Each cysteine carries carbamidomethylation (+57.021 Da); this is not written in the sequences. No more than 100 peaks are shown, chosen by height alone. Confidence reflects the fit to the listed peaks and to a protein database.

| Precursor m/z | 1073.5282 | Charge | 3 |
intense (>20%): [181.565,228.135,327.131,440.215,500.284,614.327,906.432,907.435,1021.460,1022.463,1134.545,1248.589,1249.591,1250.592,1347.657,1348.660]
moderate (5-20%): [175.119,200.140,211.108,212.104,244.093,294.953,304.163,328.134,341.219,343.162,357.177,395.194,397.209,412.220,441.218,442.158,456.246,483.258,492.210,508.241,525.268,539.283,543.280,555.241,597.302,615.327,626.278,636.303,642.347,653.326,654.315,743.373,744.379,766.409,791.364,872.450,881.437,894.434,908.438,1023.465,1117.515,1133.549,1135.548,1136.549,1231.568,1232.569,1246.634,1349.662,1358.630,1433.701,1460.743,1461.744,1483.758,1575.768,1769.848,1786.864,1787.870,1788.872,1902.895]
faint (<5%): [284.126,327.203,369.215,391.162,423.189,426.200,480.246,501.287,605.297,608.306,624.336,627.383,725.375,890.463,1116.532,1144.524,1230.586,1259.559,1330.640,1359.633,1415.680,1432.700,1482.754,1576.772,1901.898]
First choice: VQLDSVTFNELADPNDLVNIDYENPVER 99%
Mods: none
Elemental formula: C140H216N36O51
Error: +6.6 ppm
Bonds covered: 22 of 27
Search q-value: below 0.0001
Protein's organism: Saccharomyces cerevisiae
Measured neutral mass: 3217.563 Da
Peak assignments: 175.119 y1; 200.140 a2; 211.108 b2-NH3; 212.104 int. PN; 228.135 b2; 244.093 int. NE; 284.126 int. ADP; 304.163 y2; 327.131 int. DPN; 327.203 int. LVN; 328.134 int. DPN isotope; 341.219 b3; 343.162 int. NDL; 357.177 int. QLD; 391.162 int. FNE; 397.209 int. LADP; 440.215 int. PNDL; 441.218 int. PNDL isotope; 442.158 int. DPND; 456.246 b4; 483.258 y4-NH3; 492.210 int. TFNE; 500.284 y4; 501.287 y4 isotope; 525.268 b5-H2O; 539.283 int. PNDLV; 543.280 b5; 597.302 y5-NH3; 614.327 y5; 615.327 y5 isotope; 624.336 b6-H2O; 642.347 b6; 653.326 int. PNDLVN; 743.373 y6; 744.379 y6 isotope; 872.450 b8-H2O; 890.463 b8; 906.432 y7; 907.435 y7 isotope; 908.438 y7 2nd isotope; 1021.460 y8; 1022.463 y8 isotope; 1023.465 y8 2nd isotope; 1116.532 b10-NH3; 1117.515 y9-NH3; 1133.549 b10; 1134.545 y9; 1135.548 y9 isotope; 1136.549 y9 2nd isotope; 1230.586 y10-H2O; 1231.568 y10-NH3; 1232.569 y10-NH3 isotope; 1246.634 b11; 1248.589 y10; 1249.591 y10 isotope; 1250.592 y10 2nd isotope; 1330.640 y11-NH3; 1347.657 y11; 1348.660 y11 isotope; 1349.662 y11 2nd isotope; 1415.680 b13-NH3; 1432.700 b13; 1433.701 b13 isotope; 1460.743 y12; 1461.744 y12 isotope; 1575.768 y13; 1576.772 y13 isotope; 1769.848 y15-NH3; 1786.864 y15; 1787.870 y15 isotope; 1788.872 y15 2nd isotope; 1901.898 y16; 1902.895 y16 isotope

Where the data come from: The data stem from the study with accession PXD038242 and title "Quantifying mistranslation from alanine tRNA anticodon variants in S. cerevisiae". The origin of the sample is Saccharomyces cerevisiae. Sample conditions: material: cells; medium: medium lacking leucine and uracil. Proteins were digested with trypsin. Tandem mass spectra were obtained on Orbitrap Eclipse by means of HCD fragmentation.